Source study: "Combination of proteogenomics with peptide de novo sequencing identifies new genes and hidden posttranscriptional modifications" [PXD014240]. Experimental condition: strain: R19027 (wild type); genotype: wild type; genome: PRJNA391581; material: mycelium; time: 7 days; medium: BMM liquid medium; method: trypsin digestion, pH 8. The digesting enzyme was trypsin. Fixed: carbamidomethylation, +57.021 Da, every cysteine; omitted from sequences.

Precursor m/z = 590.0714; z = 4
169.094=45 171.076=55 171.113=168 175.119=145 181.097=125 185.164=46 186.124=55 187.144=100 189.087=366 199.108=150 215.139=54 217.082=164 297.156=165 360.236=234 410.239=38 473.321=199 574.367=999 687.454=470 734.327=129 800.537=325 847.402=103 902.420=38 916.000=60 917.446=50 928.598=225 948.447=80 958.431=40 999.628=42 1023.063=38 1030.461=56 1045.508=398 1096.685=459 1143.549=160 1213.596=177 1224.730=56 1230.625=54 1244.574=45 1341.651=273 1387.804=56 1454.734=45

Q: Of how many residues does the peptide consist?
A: It has 21 residues.

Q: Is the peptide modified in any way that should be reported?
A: No reportable modification.

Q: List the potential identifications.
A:
1) DTPTLGFTHYQPAQLITIGKR	99%

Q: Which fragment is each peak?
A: y5 (574.367), y6 (687.454), y10 (1096.685), a2 (189.087), y7 (800.537), y3 (360.236), y8 (928.598), y4 (473.321), int(LG) (171.113), int(QPA) (297.156), b2 (217.082), int(TP) (199.108), y1 (175.119), int(TP-H2O) (181.097), int(TL-CO) (187.144), y11 (1224.730), y12 (1387.804), int(GK) (186.124), int(TL) (215.139), b11-NH3 (1244.574), y9 (999.628), int(PAQL) (410.239)

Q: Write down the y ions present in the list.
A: y1, y3, y4, y5, y6, y7, y8, y9, y10, y11 and y12.